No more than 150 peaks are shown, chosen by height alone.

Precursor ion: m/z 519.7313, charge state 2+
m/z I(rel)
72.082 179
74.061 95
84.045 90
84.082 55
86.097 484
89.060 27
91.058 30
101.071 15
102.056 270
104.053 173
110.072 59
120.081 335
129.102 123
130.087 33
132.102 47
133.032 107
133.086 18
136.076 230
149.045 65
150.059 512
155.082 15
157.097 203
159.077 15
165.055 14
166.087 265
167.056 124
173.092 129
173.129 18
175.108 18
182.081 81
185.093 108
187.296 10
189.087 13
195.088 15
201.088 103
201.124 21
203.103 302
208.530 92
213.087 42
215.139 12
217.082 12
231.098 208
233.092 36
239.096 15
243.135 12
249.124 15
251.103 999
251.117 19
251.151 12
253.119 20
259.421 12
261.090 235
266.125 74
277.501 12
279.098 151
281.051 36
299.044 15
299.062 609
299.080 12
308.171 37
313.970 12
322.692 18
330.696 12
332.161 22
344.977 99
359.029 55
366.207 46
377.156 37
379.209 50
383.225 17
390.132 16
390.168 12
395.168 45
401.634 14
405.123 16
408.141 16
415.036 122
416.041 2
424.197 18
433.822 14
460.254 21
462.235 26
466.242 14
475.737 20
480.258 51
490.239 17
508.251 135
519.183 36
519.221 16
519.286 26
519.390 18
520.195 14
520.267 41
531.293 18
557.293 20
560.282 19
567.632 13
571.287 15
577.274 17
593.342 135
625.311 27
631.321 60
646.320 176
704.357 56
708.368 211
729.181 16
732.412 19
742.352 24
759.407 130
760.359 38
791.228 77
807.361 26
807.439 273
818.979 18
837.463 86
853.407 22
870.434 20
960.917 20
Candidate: DYEAGHLSF
Confidence: 99%
Formula: C47H63N11O16
Monoisotopic mass: 1037.4454 Da
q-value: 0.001
Source protein: E3 ubiquitin-protein ligase TRIM11 (TRIM11, Q96F44)
Protein's organism: Homo sapiens
Observed mass: 1037.448 Da
Stretches of unproven order: D1-Y2, G5-H6
Marked peaks:
mz,ion
84.045,imm E-18
86.097,imm L/I
102.056,imm E
110.072,imm H
120.081,imm F
136.076,imm Y
166.087,y1
251.103,a2
253.119,y2
261.090,b2-18
266.125,internal-AGH
279.098,b2
308.171,internal-GHL
366.207,y3
379.209,internal-AGHL
390.132,b3-18
395.168,internal-EAGH
408.141,b3
560.282,y5
631.321,y6
742.352,y7-18
760.359,y7
Apparently also in the isolation window: SPFKADIEM (2+, m/z 519.25): y1 150.059, b2 185.093, b3 332.161, b4 460.254, b5 531.293, b6 646.320, b7 759.407

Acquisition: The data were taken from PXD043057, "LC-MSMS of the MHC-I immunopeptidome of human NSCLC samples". Organism: Homo sapiens. Experimental condition: material: lung tumor tissue; clinical group: non-small cell lung carcinoma; extract: MHC class I immunoprecipitation (W6/32), eluted peptides. Prep note: protease digestion skipped. Analysis was carried out on orbitrap.